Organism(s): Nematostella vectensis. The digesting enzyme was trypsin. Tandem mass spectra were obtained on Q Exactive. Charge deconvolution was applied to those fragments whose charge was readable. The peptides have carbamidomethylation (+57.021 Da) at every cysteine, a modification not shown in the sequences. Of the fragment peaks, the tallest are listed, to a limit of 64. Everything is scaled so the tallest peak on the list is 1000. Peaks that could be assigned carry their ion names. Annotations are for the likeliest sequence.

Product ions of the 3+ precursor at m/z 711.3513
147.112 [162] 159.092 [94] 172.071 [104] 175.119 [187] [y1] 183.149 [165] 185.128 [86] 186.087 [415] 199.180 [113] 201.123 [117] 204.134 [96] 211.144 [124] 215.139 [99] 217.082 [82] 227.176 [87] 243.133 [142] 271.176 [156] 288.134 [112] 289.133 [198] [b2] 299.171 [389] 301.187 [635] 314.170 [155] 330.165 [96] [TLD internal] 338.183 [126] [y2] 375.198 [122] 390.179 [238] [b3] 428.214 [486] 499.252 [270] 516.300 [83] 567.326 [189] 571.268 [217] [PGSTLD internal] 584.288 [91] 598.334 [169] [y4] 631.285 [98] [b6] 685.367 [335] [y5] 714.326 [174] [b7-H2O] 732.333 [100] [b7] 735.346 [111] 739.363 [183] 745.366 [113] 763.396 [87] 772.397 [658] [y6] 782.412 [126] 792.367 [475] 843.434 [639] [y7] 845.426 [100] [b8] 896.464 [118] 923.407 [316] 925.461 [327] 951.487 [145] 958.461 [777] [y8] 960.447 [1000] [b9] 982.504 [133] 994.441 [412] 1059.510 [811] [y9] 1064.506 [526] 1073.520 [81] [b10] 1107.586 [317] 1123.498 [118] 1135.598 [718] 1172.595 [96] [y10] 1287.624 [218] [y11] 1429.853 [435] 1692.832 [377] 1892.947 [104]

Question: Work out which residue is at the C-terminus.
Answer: The residue is arginine (R).

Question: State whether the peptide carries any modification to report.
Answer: No, there is none to report.

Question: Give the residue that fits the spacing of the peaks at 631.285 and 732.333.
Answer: gap=101.048; residue=threonine (T); residue mass=101.048

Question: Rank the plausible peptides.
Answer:
* CKTPGSTLDLTDASSFLYR, probability 99%

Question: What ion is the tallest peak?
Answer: The m/z 960.447 peak is b9, meaning the first 9 residues (CKTPGSTLD), charge 1+.